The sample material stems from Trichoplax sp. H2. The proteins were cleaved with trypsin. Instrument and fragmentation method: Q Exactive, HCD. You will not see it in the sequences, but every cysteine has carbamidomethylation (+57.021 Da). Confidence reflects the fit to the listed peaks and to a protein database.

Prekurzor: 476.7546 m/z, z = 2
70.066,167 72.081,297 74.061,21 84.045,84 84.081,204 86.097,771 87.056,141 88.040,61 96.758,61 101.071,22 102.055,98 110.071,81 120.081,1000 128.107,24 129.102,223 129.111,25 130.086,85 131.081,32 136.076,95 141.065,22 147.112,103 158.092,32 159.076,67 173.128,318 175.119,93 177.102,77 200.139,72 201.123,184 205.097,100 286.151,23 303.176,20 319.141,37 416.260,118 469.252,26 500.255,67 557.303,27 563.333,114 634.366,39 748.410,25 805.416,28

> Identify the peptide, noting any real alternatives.
  FGNAFLQR (almost certain, 99%)

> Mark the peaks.
Imm-Q-NH3 84.045, Imm-L/I 86.097, Imm-N 87.056, Imm-Q 101.071, Imm-F 120.081, y1-NH3 158.092, y1 175.119, a2 177.102, b2 205.097, y2-NH3 286.151, y2 303.176, b3 319.141, y3 416.260, y4 563.333, y5 634.366, y6 748.410

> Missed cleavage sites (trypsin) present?
None were missed.

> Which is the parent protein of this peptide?
Uncharacterized protein (TRIADDRAFT_18691, B3RLI5, Trichoplax adhaerens), residues 126 to 133.

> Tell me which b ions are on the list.
b2 and b3.

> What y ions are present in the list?
y1, y2, y3, y4, y5 and y6.